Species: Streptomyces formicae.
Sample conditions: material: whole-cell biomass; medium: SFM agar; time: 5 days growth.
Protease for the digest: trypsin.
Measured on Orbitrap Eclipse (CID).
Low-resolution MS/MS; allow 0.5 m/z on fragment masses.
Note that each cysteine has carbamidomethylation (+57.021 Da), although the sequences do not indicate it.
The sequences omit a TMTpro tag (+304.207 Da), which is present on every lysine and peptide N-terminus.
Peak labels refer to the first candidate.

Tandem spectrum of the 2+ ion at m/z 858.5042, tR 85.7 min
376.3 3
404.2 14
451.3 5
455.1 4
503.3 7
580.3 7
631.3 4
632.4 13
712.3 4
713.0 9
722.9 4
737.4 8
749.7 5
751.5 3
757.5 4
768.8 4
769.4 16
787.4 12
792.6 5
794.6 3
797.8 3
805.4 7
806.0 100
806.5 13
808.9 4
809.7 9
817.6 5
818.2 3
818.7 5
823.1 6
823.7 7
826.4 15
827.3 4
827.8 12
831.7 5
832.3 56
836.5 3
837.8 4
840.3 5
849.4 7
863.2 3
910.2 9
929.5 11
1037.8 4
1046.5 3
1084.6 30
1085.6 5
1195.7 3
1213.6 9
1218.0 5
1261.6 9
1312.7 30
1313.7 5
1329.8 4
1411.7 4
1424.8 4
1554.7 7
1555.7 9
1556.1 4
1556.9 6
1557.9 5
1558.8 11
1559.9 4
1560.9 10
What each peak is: y(7)+ (787.4), y(10)+ +PAE (1084.6), y(11)+ +E (1213.6), y(12)+ +V (1312.7), b(1)+ +V (404.2), b(2)+ +V (503.3), b(3)+ +E (632.4), b(6)+ +PAE (929.5), b(10)+ (1329.8), y(7)-H2O+ (769.4), y(11)-H2O+ (1195.7), b(11)-H2O+ (1424.8), a(1)+ (376.3), precursor-H2O++ (849.4), y(10)+ isotope (1085.6), y(12)+ isotope (1313.7)
Potential peptides:
- VVEPAEGPFVLVR	0.90
Mass error: -0.2 ppm
Protein match: Aminotransferase (KY5_1773, A0A291Q4X3)
Protein positions: 444-456
Species: Streptomyces formicae
Precursor neutral mass: 1714.994 Da
Residues whose order the peaks leave open: P4-E6, G7-V10, L11-R13